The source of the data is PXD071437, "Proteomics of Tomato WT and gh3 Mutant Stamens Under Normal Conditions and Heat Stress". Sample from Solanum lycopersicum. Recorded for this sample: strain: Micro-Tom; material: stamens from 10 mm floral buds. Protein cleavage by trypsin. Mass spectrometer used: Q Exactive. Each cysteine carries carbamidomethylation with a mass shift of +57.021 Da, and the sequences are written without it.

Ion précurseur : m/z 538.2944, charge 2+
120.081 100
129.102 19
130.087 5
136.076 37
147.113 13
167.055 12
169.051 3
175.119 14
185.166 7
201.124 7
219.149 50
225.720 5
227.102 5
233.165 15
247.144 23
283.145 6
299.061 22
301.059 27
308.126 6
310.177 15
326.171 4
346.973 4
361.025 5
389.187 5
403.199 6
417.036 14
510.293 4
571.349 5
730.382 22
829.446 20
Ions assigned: y1 +K (147.113), y2 +Y (310.177), y4 +SI (510.293), y6 +GY (730.382), y7 +V (829.446), b2 +VF (247.144), y1-18 (129.102), y1-17 (130.087), a2 (219.149), int(SI) (201.124), int(GYS) (308.126), imm. F (120.081), imm. Y (136.076)
Peptide call: VFVGYSIYK 0.99
PTMs: none
Theoretical neutral mass: 1074.5750 Da
Error: -0.7 ppm
Matched intensity: 67%
Cleavages seen: 5 of 8
Residues whose order the peaks leave open: V1-F2, G4-Y5, S6-I7